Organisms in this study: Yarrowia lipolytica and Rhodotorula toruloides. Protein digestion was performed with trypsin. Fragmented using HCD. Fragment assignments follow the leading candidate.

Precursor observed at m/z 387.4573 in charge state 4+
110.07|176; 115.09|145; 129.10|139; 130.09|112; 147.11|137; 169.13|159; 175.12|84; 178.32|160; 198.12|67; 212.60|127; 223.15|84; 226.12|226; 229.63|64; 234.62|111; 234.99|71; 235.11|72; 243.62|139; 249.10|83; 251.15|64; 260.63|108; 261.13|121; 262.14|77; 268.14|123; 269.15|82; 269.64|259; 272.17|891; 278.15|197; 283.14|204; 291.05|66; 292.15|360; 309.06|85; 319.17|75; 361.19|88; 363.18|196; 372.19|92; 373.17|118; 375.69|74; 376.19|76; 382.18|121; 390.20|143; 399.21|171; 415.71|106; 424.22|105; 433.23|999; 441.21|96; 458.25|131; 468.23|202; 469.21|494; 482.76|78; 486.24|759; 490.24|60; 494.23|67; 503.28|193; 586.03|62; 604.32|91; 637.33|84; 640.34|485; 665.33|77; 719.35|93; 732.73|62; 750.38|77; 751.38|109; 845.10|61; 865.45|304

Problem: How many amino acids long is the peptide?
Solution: It has 13 residues.

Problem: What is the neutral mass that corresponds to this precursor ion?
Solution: 1545.800 Da. Working: subtract the proton mass 1.00728 from the m/z, then multiply by 4.

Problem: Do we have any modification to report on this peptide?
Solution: No reportable modification.

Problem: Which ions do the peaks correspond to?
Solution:
| m/z | ion |
|---|---|
| 147.11 | y1 +K |
| 262.14 | y2 +D |
| 390.20 | y3 +Q |
| 503.28 | y4 +L |
| 640.34 | y5 +H |
| 865.45 | y7 +PQ |
| 433.23 | y7++ |
| 482.76 | y8++ +V |
| 399.21 | b3 +QRN |
| 486.24 | b4 +S |
| 243.62 | b4++ |
| 292.15 | b5++ +P |
| 129.10 | y1-H2O |
| 130.09 | y1-NH3 |
| 372.19 | y3-H2O |
| 373.17 | y3-NH3 |
| 750.38 | y6-H2O |
| 751.38 | y6-NH3 |
| 375.69 | y6-H2O++ |
| 376.19 | y6-NH3++ |
| 424.22 | y7-H2O++ |
| 268.14 | b2-NH3 |
| 468.23 | b4-H2O |
| 469.21 | b4-NH3 |
| 234.62 | b4-H2O++ |
| 235.11 | b4-NH3++ |
| 283.14 | b5-H2O++ |
| 665.33 | b6-NH3 |
| 458.25 | a4 |
| 198.12 | PQ-CO internal |
| 223.15 | HL-CO internal |
| 226.12 | PQ internal |
| 251.15 | HL internal |
| 363.18 | PQH internal |
| 494.23 | HLQD internal |
| 604.32 | PQHLQ internal |
| 719.35 | PQHLQD internal |
| 110.07 | Imm-H |

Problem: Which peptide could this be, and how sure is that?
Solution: QRNSPVPQHLQDK, probability 99%

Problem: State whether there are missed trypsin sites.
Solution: 1 (after R2).

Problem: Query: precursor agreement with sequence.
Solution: The error is -0.7 ppm, given a calculated m/z of 387.4576.